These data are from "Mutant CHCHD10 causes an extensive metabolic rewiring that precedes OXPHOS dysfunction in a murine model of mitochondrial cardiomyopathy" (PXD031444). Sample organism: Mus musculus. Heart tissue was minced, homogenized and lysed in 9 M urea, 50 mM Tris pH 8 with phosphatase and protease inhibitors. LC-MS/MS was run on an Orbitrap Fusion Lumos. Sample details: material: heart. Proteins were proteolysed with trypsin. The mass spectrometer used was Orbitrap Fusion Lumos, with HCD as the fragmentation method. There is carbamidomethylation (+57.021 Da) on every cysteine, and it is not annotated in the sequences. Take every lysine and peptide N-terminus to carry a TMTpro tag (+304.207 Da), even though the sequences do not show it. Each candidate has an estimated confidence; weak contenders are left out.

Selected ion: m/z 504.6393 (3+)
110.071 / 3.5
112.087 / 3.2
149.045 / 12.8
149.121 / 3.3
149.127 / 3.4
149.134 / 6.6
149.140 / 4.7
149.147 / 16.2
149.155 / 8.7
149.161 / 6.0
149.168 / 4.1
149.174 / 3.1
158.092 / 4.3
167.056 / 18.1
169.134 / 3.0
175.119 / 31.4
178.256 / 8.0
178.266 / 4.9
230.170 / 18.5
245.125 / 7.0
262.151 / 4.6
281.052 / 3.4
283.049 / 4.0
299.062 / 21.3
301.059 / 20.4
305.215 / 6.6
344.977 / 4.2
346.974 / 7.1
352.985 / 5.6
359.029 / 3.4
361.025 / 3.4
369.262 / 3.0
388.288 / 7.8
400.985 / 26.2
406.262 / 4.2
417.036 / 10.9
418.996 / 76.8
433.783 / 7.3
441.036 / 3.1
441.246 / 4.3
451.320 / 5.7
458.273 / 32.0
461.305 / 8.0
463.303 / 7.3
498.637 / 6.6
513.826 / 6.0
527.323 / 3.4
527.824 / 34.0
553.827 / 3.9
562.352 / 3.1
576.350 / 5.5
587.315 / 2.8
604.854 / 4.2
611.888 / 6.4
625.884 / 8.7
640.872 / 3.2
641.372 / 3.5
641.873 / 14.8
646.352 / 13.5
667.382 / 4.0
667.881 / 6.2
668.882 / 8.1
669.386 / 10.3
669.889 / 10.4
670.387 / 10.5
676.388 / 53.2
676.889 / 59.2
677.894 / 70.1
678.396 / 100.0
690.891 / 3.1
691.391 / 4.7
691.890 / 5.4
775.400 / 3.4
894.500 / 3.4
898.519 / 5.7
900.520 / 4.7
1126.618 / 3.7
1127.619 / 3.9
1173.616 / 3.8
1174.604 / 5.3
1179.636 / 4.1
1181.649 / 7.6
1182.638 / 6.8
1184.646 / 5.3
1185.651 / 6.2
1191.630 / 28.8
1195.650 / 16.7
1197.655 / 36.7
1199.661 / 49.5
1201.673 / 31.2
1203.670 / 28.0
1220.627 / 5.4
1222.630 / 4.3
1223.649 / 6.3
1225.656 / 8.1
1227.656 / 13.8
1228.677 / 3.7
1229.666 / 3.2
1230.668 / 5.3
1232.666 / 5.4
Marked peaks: 175.119 y1 +R, 262.151 y2 +S, 458.273 y4 +PV, 587.315 y5 +E, 553.827 y7++ +SK, 406.262 b1 +T, 463.303 b3++ +SK, 527.824 b4++ +E, 576.350 b5++ +P, 625.884 b6++ +V, 158.092 y1-NH3, 245.125 y2-NH3, 441.246 y4-NH3, 498.637 parent-H2O+++, 112.087 immonium R-NH3, 305.215 cleaved tag
Candidates:
- TSKEPVSR [probable]
Chemical formula: C53[13C]14H116N14[15N]4O20; Monoisotopic mass: 1510.8964 Da; Intensity explained: 14%; Cleavages seen: 6 of 7; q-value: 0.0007; Source protein: AP-2 complex subunit alpha-1 (Ap2a1, P17426); Location: 960-967; Precursor neutral mass: 1510.896 Da; Stretches of unproven order: S2-K3